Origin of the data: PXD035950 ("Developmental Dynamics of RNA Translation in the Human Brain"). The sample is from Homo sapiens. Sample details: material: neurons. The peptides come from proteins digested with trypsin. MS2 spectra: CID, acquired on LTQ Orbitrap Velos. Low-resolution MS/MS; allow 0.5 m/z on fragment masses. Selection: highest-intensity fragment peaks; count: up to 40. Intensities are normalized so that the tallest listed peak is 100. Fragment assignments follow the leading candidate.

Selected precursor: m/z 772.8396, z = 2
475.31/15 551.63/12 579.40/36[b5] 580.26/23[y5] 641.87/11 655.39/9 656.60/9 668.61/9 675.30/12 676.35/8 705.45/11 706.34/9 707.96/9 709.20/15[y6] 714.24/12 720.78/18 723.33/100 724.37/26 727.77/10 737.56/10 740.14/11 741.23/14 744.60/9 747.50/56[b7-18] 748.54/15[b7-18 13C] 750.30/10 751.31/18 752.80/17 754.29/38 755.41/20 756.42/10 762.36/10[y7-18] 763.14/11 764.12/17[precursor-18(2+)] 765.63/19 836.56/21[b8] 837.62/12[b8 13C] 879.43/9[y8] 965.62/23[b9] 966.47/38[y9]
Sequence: HISQISVAEDDDES
Confidence: 99%
Modifications: none; Molecular formula: C62H97N17O29; Monoisotopic mass: 1543.6638 Da; Mass error: +0.5 ppm; Explained intensity: 37%; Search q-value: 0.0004; Protein match: Adenosine 5'-monophosphoramidase HINT1 (HINT1, P49773); Residues: 59-72; Protein's organism: Homo sapiens; Observed mass: 1543.665 Da; Termini: one end was not made by the enzyme; Order not fixed by the main ion series: H1-I5, V7-A8, D10-S14